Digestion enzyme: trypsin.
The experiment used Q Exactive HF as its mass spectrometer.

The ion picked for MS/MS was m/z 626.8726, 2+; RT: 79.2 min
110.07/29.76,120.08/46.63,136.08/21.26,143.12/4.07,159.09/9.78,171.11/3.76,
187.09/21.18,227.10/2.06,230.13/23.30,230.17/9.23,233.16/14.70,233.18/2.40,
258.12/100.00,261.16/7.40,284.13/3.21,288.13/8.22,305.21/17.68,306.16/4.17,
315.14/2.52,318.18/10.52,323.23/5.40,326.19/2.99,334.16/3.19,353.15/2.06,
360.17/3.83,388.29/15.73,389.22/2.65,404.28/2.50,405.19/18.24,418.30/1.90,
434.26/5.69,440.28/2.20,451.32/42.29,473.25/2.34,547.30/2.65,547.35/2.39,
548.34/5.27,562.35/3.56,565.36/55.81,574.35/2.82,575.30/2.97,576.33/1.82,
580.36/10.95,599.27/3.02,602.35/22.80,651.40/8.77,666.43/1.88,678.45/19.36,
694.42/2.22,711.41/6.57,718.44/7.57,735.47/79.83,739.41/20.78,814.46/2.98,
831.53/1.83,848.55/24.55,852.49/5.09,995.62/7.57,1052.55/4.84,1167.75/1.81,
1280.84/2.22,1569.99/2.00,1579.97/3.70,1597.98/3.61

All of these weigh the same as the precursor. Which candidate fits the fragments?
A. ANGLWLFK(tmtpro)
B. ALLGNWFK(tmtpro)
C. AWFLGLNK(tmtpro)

Candidate C, AWFLGLNK(tmtpro). Count of matched b and y ions: 1 for A, 1 for B and 9 for C.

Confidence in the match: high, 99%
Peak annotations: 120.08 = immonium F; 143.12 = int LG-CO; 159.09 = immonium W; 171.11 = int LG; 230.13 = a2; 233.16 = int FL-CO; 258.12 = b2; 261.16 = int FL; 305.21 = intact tag; 306.16 = int WF-CO; 318.18 = int FLG; 334.16 = int WF; 405.19 = b3; 451.32 = y1; 547.30 = a5; 547.35 = y2-H2O; 548.34 = y2-NH3; 565.36 = y2; 575.30 = b5; 678.45 = y3; 718.44 = y4-NH3; 735.47 = y4; 831.53 = y5-NH3; 848.55 = y5; 995.62 = y6